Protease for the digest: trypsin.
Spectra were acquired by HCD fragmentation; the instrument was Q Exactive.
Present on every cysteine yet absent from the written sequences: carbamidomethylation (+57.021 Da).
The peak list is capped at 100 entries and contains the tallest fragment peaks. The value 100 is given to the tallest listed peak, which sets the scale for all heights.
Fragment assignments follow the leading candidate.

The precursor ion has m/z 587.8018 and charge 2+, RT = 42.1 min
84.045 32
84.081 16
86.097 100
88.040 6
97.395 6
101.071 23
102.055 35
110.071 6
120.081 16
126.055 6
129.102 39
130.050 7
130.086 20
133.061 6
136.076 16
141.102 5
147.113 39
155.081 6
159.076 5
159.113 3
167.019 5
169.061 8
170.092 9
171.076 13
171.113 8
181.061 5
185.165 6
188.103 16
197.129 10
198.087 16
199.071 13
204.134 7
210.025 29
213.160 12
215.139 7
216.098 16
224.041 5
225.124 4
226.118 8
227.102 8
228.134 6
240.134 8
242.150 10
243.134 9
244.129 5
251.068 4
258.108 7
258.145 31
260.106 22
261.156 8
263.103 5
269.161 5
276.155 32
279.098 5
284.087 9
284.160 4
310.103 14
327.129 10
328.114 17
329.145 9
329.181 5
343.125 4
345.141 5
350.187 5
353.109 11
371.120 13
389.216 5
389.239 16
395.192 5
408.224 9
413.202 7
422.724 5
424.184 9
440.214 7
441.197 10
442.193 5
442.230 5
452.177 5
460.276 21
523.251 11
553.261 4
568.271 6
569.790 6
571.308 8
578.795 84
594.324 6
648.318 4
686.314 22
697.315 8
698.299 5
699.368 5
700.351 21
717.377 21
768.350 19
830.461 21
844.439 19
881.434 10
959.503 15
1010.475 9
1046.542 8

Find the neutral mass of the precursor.
1173.589 Da = 2 × (m/z − 1.00728).

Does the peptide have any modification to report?
No, none to report.

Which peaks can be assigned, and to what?
- 84.045: immonium E-H2O
- 84.081: immonium K-NH3
- 86.097: immonium L/I
- 101.071: a1
- 102.055: immonium E
- 129.102: y1-H2O
- 130.086: y1-NH3
- 147.113: y1
- 188.103: a2
- 198.087: b2-H2O
- 199.071: b2-NH3
- 215.139: int(EL-CO)
- 216.098: b2
- 225.124: int(EL-H2O)
- 242.150: int(LQ)
- 243.134: int(EL)
- 258.108: int(QE)
- 258.145: y2-H2O
- 276.155: y2
- 327.129: b3-H2O
- 328.114: b3-NH3
- 329.145: int(QEA)
- 345.141: b3
- 350.187: y6-H2O 2+
- 389.239: y3
- 440.214: b4-H2O
- 441.197: b4-NH3
- 442.230: int(LQEA)
- 460.276: y4
- 568.271: b5-H2O
- 571.308: y5-H2O
- 578.795: precursor-H2O 2+
- 697.315: b6-H2O
- 698.299: b6-NH3
- 699.368: y6-H2O
- 700.351: y6-NH3
- 717.377: y6
- 768.350: b7-H2O
- 830.461: y7
- 881.434: b8-H2O
- 959.503: y8
- 1010.475: b9-H2O
- 1046.542: y9

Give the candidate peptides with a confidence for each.
QSELQEAIEK - 99%

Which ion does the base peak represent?
The peak at m/z 86.097 is immonium L/I: the immonium ion of leucine or isoleucine.

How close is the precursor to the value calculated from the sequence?
Compared with the calculated m/z (587.8011), the error amounts to +1.1 ppm.